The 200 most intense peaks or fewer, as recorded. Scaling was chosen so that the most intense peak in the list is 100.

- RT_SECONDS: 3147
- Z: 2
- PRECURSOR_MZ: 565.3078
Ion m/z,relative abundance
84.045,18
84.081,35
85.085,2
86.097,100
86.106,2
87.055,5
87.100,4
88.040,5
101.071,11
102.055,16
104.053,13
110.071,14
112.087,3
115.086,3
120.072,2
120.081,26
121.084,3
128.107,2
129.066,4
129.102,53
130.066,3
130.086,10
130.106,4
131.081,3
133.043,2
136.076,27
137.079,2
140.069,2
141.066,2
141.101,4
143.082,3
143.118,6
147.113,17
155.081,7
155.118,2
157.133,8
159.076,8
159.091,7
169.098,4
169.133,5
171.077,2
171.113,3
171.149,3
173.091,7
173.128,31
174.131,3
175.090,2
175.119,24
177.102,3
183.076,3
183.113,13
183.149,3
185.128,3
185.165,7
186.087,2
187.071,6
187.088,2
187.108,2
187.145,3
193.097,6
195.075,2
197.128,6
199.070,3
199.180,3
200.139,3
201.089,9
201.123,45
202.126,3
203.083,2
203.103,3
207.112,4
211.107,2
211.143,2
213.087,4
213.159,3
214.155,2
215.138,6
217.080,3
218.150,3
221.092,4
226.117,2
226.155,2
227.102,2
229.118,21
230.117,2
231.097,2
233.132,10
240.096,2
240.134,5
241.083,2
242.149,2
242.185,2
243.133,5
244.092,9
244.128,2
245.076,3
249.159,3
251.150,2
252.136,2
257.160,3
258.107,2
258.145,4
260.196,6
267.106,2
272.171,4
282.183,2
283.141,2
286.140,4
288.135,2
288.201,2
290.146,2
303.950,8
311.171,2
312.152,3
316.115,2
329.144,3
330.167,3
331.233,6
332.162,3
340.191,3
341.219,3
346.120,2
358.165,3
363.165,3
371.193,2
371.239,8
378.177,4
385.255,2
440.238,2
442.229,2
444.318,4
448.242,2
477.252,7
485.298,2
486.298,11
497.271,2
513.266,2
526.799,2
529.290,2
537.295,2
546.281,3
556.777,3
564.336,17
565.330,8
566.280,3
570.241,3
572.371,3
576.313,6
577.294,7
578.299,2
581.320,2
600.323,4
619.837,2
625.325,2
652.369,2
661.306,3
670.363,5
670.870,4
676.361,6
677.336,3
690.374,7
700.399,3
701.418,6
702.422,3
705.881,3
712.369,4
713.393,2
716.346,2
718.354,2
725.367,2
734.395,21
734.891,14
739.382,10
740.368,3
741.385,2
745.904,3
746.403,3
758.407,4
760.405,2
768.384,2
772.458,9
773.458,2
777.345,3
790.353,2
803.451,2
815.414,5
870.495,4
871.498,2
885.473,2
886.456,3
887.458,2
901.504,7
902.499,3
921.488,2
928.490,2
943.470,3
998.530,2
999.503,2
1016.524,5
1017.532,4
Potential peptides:
1) LDEAEQLALK - tentative, 50%
2) LDEAEQIALK - tentative, 50%
These differ only by I and L, which have the same mass.
Neutral mass: 1128.601 Da
Ions assigned for the leading candidate:
- 84.045: imm. E-H2O
- 84.081: imm. K-NH3
- 85.085: imm. K-NH3 iso1
- 86.097: imm. L/I
- 87.100: imm. L/I iso1
- 88.040: imm. D
- 101.071: imm. Q
- 102.055: imm. E
- 129.102: y1-H2O
- 130.086: y1-NH3
- 130.106: y1-H2O iso1
- 147.113: y1
- 201.123: a2
- 202.126: a2 iso1
- 211.107: b2-H2O
- 229.118: b2
- 242.185: y2-H2O
- 260.196: y2
- 316.115: internal DEA
- 329.144: internal AEQ
- 330.167: a3
- 331.233: y3
- 371.193: internal EQL
- 442.229: internal AEQL
- 444.318: y4
- 572.371: y5
- 701.418: y6
- 702.422: y6 iso1
- 772.458: y7
- 773.458: y7 iso1
- 901.504: y8
- 999.503: y9-NH3
- 1016.524: y9
- 1017.532: y9 iso1

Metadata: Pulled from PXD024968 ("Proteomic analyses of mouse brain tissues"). Species of origin: Mus musculus. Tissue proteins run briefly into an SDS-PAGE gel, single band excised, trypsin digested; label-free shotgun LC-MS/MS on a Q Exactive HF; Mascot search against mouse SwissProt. Protease: trypsin. Peptides were fragmented with HCD and the spectra were recorded on Q Exactive HF.